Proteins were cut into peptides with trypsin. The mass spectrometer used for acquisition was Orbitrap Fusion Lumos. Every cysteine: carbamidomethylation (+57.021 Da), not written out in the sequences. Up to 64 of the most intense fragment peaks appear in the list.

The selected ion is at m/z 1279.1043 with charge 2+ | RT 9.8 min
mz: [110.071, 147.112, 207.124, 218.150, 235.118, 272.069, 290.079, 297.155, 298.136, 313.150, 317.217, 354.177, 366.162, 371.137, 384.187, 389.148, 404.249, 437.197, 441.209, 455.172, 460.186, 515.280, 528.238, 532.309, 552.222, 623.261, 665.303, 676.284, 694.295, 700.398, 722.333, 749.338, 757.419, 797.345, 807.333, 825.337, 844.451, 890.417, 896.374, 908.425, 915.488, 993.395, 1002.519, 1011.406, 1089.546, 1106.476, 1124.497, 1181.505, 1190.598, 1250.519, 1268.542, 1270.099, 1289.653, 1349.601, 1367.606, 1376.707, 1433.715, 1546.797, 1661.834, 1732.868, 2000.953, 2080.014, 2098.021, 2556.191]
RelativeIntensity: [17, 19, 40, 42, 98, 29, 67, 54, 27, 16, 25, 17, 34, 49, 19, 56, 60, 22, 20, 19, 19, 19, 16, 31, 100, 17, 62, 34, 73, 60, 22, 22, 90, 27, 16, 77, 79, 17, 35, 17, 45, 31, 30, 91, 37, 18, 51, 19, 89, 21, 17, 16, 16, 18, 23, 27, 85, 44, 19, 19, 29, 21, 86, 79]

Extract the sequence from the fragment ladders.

Neutral mass 2556.194 Da (precursor m/z 1279.1043, 2+).

y-ion ladder, read starting at the C-terminus, from H2O plus a proton (19.018):
y1 147.112: +128.094 = K
y2 218.150: +71.038 = A
y3 317.217: +99.067 = V
y4 404.249: +87.032 = S
y5 532.309: +128.060 = Q
y7 700.398: +168.089 = possibly A + P
y8 757.419: +57.021 = G
y9 844.451: +87.032 = S
y10 915.488: +71.037 = A
y11 1002.519: +87.031 = S
y12 1089.546: +87.027 = S
y13 1190.598: +101.052 = T
y15 1376.707: +186.109 = possibly S + V
y16 1433.715: +57.008 = G
y17 1546.797: +113.082 = L/I
y18 1661.834: +115.037 = D
y19 1732.868: +71.034 = A
y21 2000.953: +268.085 = possibly H + M
y22 2098.021: +97.068 = P
MH+ minus the last y ion: 459.18 = residues not identified by this step

b ladder, starting at 1.007 for a proton, read from the N-terminus:
b2 290.079: +289.072 = possibly C(+57.02) + E
b3 389.148: +99.069 = V
b4 460.186: +71.038 = A
b6 694.295: +234.109 = possibly A + Y, or F + S, or H + P
b7 825.337: +131.042 = M
b8 896.374: +71.037 = A
b9 1011.406: +115.032 = D
b11 1181.505: +170.099 = possibly A + V, or G + L/I
b12 1268.542: +87.037 = S
b13 1367.606: +99.064 = V

Joining the ladders at b 694.295 and y 2000.953: 137.04 = H

Together the steps give <289.072>VAPHMADLGSVTSSASG<168.089>QSVAK, with each open stretch written as its mass. Read L as L or I.

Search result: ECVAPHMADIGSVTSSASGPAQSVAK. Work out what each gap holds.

EC(cam) accounts for the 289.072 gap (calc. 289.073).
PA accounts for the 168.089 gap (calc. 168.090).
Its calculated mass is 2556.195 Da, and the precursor gives 2556.194.

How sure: 99%
Fragment annotation:
ion	m/z
y1	147.112
y2	218.150
y3	317.217
y4	404.249
y5	532.309
y7	700.398
y8	757.419
y9	844.451
y10	915.488
y11	1002.519
y12	1089.546
y13	1190.598
y15	1376.707
y16	1433.715
y17	1546.797
y18	1661.834
y19	1732.868
y21	2000.953
y22	2098.021
b2	290.079
b3	389.148
b4	460.186
b6	694.295
b7	825.337
b8	896.374
b9	1011.406
b11	1181.505
b12	1268.542
b13	1367.606
y5-NH3	515.280
y22-H2O	2080.014
b2-H2O	272.069
b3-H2O	371.137
b6-H2O	676.284
b7-H2O	807.333
b9-H2O	993.395
b10-H2O	1106.476
b12-H2O	1250.519
b13-H2O	1349.601
a7	797.345
precursor-H2O^2+	1270.099
int(PH-CO)	207.124
int(PH)	235.118
int(PAQ)	297.155
int(ASGP)	313.150
int(GPAQ)	354.177
int(PHM)	366.162
int(PAQS)	384.187
int(APHM)	437.197
int(HMAD)	455.172
int(PHMAD)	552.222
int(PHMADI)	665.303
Imm-H	110.071